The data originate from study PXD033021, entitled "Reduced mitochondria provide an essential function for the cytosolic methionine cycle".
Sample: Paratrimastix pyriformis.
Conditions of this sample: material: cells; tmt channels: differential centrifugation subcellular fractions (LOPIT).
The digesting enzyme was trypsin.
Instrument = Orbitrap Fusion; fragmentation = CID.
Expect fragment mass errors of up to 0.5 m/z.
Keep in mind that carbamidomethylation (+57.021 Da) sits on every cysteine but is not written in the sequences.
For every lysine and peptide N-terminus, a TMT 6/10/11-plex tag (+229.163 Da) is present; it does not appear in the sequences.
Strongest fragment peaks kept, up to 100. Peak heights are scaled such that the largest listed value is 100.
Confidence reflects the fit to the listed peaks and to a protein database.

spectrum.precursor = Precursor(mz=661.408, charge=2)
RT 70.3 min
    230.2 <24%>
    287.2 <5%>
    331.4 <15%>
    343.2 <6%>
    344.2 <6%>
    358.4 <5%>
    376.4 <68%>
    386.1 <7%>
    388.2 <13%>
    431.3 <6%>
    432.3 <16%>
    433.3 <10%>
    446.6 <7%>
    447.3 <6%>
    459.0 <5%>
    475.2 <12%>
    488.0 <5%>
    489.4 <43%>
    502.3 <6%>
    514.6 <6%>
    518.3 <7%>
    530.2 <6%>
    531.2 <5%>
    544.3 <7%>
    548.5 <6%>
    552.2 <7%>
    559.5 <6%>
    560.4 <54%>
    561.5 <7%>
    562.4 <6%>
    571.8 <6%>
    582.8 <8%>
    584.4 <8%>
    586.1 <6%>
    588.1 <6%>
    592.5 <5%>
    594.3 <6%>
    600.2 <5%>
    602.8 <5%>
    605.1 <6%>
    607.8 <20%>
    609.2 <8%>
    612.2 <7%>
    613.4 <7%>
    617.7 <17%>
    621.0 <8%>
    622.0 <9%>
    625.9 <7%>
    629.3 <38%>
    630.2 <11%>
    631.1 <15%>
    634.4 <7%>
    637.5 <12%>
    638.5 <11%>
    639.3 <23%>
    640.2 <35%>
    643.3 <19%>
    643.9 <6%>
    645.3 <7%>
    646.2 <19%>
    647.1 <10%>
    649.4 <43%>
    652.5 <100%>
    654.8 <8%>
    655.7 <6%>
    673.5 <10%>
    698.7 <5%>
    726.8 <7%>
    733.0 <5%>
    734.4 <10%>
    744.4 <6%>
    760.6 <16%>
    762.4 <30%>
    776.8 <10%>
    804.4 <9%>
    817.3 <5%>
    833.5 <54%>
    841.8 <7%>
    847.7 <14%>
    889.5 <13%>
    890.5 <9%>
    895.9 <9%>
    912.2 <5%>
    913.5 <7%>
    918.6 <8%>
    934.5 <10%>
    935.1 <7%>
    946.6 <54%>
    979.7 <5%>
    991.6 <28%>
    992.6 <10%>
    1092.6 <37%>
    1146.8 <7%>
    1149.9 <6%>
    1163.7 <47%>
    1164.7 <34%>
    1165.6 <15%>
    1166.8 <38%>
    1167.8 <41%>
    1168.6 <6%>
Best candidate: TGSSSIAIK (confident, 99%)
Molecular formula: C52[13C]8H106N12[15N]2O18
Theoretical neutral mass: 1320.8019 Da
Species: Paratrimastix pyriformis
Residues whose order the peaks leave open: none
Labelled peaks: b1 = 331.4 | y1 = 376.4 | b2 = 388.2 | a3 = 447.3 | b3 = 475.2 | y2 = 489.4 | b4-H2O = 544.3 | y3 = 560.4 | y3+i = 561.5 | b5 = 649.4 | precursor-H2O^2 = 652.5 | y4 = 673.5 | b6-H2O = 744.4 | y5 = 760.6 | b6 = 762.4 | b7 = 833.5 | y6 = 847.7 | y7 = 934.5 | b8 = 946.6 | y8 = 991.6 | y8+i = 992.6